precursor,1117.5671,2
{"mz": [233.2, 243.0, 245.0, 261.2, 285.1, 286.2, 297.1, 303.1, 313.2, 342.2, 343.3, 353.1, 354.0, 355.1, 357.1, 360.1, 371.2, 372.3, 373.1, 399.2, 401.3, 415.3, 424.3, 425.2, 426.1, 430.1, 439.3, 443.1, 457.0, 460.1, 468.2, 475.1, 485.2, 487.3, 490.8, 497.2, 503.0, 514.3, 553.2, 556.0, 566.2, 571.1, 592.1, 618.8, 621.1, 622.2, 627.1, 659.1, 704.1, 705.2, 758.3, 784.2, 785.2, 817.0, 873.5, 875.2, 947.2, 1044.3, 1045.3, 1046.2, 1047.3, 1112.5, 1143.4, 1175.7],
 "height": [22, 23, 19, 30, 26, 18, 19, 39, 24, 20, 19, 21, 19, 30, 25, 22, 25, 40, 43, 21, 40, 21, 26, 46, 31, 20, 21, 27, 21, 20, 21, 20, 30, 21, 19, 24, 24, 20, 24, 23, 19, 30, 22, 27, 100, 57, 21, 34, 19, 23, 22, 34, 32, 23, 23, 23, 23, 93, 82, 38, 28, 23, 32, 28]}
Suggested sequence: NGMSIAFLGVTVPYYPVYDK
Posterior probability: 90%
Mods: none
Theoretical neutral mass: 2233.1129 Da
Intensity explained: 27%
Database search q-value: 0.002
Source protein: Uncharacterized metallophosphoesterase YunD (yunD, O32133)
Protein positions: 129-148
Organism: Bacillus subtilis
Fragment annotation: b(3) = 303.1 | b(4)-NH3 = 373.1 | y(3) = 425.2 | a(5) = 475.1 | b(5)-H2O = 485.2 | b(5) = 503.0 | y(5) = 621.1 | b(7)-NH3 = 704.1 | y(6) = 784.2 | y(7) = 947.2 | y(8) = 1044.3 | y(9) = 1143.4

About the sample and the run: Sample source (organism): Bacillus subtilis subsp. subtilis NCIB 3610 = ATCC 6051 = DSM 10. Sample details: strain: NCIB 3610; material: pellicle biofilm cells; time: 28 h. Proteolytic enzyme: trypsin. Acquired with HCD fragmentation. The fragment scans are low resolution (about ±0.5 m/z).